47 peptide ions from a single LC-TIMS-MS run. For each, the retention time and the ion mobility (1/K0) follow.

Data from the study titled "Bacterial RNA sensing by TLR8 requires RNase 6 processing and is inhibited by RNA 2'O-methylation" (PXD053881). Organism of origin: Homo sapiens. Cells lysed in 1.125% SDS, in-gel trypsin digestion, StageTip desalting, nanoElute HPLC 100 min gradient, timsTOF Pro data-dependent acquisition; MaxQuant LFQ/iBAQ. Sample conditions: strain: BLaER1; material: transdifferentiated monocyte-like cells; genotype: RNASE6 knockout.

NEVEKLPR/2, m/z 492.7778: 9.8 min, 1/K0 0.854
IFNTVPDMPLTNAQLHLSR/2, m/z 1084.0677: 74.9 min, 1/K0 1.220
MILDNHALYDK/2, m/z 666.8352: 40.0 min, 1/K0 0.956
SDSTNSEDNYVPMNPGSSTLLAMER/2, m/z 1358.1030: 74.4 min, 1/K0 1.320
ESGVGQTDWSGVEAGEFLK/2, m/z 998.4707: 74.0 min, 1/K0 1.159
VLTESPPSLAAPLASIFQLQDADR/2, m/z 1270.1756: 91.9 min, 1/K0 1.304
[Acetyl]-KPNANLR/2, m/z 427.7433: 10.1 min, 1/K0 0.762
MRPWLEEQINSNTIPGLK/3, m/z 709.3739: 73.7 min, 1/K0 0.918
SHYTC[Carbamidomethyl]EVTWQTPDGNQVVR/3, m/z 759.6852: 46.6 min, 1/K0 0.872
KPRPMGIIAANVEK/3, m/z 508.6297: 24.1 min, 1/K0 0.806
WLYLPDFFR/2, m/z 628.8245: 90.5 min, 1/K0 0.924
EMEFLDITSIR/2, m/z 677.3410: 81.1 min, 1/K0 0.944
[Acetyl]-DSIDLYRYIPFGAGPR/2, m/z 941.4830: 80.5 min, 1/K0 1.149
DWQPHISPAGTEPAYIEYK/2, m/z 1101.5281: 65.9 min, 1/K0 1.212
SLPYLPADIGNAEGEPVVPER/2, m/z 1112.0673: 77.4 min, 1/K0 1.241
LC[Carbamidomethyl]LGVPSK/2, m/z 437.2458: 34.1 min, 1/K0 0.787
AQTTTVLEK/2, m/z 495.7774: 11.1 min, 1/K0 0.830
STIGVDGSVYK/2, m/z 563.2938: 29.6 min, 1/K0 0.867
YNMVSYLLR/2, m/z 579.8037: 73.0 min, 1/K0 0.903
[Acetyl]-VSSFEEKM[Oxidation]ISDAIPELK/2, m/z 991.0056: 76.6 min, 1/K0 1.227
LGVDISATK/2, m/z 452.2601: 30.5 min, 1/K0 0.781
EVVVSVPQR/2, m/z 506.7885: 28.3 min, 1/K0 0.831
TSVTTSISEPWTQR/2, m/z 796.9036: 52.7 min, 1/K0 1.041
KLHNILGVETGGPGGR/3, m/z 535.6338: 27.8 min, 1/K0 0.812
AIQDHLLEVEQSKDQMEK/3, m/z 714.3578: 43.4 min, 1/K0 0.965
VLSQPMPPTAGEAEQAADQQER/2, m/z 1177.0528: 48.6 min, 1/K0 1.258
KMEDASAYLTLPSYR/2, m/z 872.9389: 62.9 min, 1/K0 1.094
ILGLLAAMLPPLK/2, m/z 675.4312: 92.5 min, 1/K0 0.947
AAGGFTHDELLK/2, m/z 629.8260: 29.6 min, 1/K0 0.938
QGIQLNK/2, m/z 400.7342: 12.2 min, 1/K0 0.739
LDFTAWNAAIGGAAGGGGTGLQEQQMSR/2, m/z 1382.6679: 82.0 min, 1/K0 1.349
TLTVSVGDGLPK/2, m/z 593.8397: 51.6 min, 1/K0 0.930
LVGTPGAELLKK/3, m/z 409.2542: 35.9 min, 1/K0 0.773
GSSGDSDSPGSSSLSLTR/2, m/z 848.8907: 29.2 min, 1/K0 1.037
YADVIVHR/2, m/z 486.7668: 15.7 min, 1/K0 0.839
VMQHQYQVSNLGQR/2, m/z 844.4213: 21.7 min, 1/K0 1.059
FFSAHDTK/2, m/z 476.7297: 8.8 min, 1/K0 0.844
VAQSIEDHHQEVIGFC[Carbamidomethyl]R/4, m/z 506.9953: 33.9 min, 1/K0 0.817
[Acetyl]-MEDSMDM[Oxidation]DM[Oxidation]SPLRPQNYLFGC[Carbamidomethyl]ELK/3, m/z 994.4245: 84.7 min, 1/K0 1.013
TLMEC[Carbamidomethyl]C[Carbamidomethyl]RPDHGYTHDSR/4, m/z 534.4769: 12.5 min, 1/K0 0.814
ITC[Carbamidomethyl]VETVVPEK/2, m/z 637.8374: 34.4 min, 1/K0 0.930
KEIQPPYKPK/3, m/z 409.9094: 8.8 min, 1/K0 0.775
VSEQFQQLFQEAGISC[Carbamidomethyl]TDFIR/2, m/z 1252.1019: 88.1 min, 1/K0 1.335
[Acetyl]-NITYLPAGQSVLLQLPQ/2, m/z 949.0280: 92.8 min, 1/K0 1.154
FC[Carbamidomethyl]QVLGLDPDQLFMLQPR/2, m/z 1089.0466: 91.0 min, 1/K0 1.214
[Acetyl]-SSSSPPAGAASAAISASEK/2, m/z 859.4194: 47.2 min, 1/K0 1.221
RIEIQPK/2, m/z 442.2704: 8.6 min, 1/K0 0.790